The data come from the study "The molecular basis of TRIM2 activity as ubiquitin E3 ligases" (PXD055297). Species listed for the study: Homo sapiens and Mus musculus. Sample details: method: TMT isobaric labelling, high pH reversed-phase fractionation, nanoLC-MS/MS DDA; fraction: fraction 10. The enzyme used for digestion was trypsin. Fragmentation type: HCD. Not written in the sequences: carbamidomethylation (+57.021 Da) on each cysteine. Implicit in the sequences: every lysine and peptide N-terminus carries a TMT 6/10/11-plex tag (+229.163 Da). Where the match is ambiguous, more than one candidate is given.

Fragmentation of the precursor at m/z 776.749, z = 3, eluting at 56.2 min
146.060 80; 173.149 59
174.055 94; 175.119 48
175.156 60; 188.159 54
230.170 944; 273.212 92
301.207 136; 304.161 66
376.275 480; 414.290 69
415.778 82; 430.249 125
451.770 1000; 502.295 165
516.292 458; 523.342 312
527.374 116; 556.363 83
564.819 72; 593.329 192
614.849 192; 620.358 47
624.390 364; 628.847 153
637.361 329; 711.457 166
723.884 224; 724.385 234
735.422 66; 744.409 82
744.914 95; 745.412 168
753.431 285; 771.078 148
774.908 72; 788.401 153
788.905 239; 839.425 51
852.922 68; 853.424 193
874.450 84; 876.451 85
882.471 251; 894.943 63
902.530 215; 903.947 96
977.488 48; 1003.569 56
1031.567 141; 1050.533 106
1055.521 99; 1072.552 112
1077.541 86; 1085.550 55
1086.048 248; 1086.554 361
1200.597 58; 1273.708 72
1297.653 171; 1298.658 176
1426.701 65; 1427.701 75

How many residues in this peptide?
The peptide has 14 residues.

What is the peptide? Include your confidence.
1) AEKDEPGAW[Trp->Kynurenin]EETFK 90%

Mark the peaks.
230.17 -> intact tag; 273.21 -> a(1); 301.21 -> b(1); 376.28 -> y(1); 430.25 -> b(2); 451.77 -> b(4)++; 516.29 -> b(5)++; 523.34 -> y(2); 564.82 -> b(6)++; 593.33 -> b(7)++; 624.39 -> y(3); 628.85 -> b(8)++; 723.88 -> b(9)++; 724.39 -> b(9)++ 13C; 735.42 -> y(4)-H2O; 753.43 -> y(4); 771.08 -> parent-NH3+++; 788.40 -> b(10)++; 788.91 -> b(10)++ 13C; 852.92 -> b(11)++; 882.47 -> y(5); 894.94 -> b(12)-NH3++; 902.53 -> b(4); 1031.57 -> b(5); 1055.52 -> y(6)-NH3; 1072.55 -> y(6); 1200.60 -> y(8); 1297.65 -> y(9); 1298.66 -> y(9) 13C; 1426.70 -> y(10); 1427.70 -> y(10) 13C

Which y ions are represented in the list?
y1, y2, y3, y4, y5, y6, y8, y9 and y10.

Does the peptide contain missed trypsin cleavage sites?
The count is 1, after K3.

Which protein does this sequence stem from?
Neutral alpha-glucosidase AB (GANAB, Q14697, Homo sapiens), residues 218 to 231 (shared; other genes: 1).